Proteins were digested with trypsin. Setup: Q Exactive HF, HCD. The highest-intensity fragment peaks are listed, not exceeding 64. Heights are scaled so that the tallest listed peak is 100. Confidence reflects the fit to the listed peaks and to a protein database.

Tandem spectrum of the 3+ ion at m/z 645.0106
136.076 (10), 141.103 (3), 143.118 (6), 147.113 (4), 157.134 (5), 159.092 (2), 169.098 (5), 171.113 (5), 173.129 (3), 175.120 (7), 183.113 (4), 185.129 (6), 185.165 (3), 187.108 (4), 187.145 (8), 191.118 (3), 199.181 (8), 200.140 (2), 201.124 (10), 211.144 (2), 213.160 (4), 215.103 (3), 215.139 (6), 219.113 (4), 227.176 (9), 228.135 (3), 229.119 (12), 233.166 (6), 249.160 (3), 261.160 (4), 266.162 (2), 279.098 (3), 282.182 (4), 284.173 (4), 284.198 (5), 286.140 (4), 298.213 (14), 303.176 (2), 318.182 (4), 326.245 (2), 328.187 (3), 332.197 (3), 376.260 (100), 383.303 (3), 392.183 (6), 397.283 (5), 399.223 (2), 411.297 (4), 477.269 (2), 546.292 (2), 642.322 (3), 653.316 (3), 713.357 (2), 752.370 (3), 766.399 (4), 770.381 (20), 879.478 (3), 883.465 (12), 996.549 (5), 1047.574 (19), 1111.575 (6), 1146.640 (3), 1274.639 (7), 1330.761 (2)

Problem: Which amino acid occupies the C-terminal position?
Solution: Lysine [K].

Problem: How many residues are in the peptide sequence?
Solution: The peptide has 17 residues.

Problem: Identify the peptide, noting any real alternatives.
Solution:
- LDVAFLYDLLGATQEHK (0.99)

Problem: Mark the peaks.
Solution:
| m/z | ion |
|---|---|
| 147.113 | y1 |
| 284.173 | y2 |
| 642.322 | y5 |
| 713.357 | y6 |
| 770.381 | y7 |
| 883.465 | y8 |
| 996.549 | y9 |
| 1111.575 | y10 |
| 1274.639 | y11 |
| 229.119 | b2 |
| 328.187 | b3 |
| 399.223 | b4 |
| 546.292 | b5 |
| 266.162 | y2-H2O |
| 752.370 | y7-H2O |
| 201.124 | a2 |
| 284.198 | internal LLG |
| 286.140 | internal DVA |
| 318.182 | internal VAF |
| 332.197 | internal AFL |
| 392.183 | internal LYD |
| 136.076 | imm. Y |

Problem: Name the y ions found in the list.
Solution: y1, y2, y5, y6, y7, y8, y9, y10 and y11.

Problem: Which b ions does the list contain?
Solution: b2, b3, b4 and b5.

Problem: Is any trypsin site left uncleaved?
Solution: No missed sites.